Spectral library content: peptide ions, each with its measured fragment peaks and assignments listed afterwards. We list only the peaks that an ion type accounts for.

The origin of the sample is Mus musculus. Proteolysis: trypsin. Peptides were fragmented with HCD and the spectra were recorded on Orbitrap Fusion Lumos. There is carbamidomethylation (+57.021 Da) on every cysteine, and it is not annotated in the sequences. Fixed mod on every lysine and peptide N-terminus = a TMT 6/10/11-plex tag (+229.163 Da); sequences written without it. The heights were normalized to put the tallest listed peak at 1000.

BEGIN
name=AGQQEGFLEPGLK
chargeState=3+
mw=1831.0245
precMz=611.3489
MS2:
120.08 / 290 (F immonium)
155.08 / 54 (int. PG)
187.07 / 14 (int. EG)
215.14 / 14 (int. LE-CO)
230.17 / 129 (tag ion)
243.13 / 40 (int. LE)
268.17 / 14 (int. PGL)
301.21 / 51 (b1)
322.22 / 163 (y4^2)
358.23 / 48 (b2)
376.28 / 316 (y1)
458.29 / 30 (a3)
486.29 / 175 (b3)
489.36 / 169 (y2)
546.38 / 377 (y3)
586.35 / 41 (a4)
614.35 / 194 (b4)
643.43 / 1000 (y4)
715.39 / 56 (a5)
743.39 / 182 (b5)
754.47 / 92 (y5-H2O)
772.42 / 24 (a6)
772.48 / 87 (y5)
782.40 / 20 (b6-H2O)
783.39 / 31 (b6-NH3)
800.41 / 728 (b6)
885.56 / 31 (y6)
919.48 / 314 (a7)
929.47 / 19 (b7-H2O)
930.45 / 18 (b7-NH3)
947.48 / 558 (b7)
1032.57 / 34 (a8)
1060.56 / 115 (b8)
1161.61 / 34 (a9)
1189.61 / 102 (b9)
END
Reliability: confident, 99%

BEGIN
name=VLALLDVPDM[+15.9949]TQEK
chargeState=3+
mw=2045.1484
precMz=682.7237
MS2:
185.09 / 42 (int. PD-CO)
201.12 / 41 (int. LD-CO)
213.09 / 129 (int. PD)
229.12 / 32 (int. LD)
230.17 / 236 (tag ion)
301.24 / 51 (a1)
329.24 / 106 (b1)
342.20 / 21 (int. LLD)
360.12 / 69 (int. PDM[+15.9949])
376.28 / 398 (y1)
442.32 / 142 (b2)
485.36 / 23 (a3)
487.31 / 36 (y2-H2O)
505.32 / 267 (y2)
513.36 / 317 (b3)
515.27 / 55 (y7-CH4SO^2)
547.27 / 40 (y7^2)
598.45 / 28 (a4)
616.35 / 73 (y3-NH3)
626.44 / 360 (b4)
633.38 / 158 (y3)
716.41 / 27 (y4-H2O)
734.42 / 176 (y4)
739.53 / 106 (b5)
817.46 / 89 (y5-CH4SO)
854.55 / 1000 (b6)
925.63 / 49 (a7)
932.49 / 114 (y6-CH4SO)
953.62 / 108 (b7)
996.48 / 32 (y6)
1029.54 / 219 (y7-CH4SO)
1093.54 / 58 (y7)
END
Reliability: confident, 99%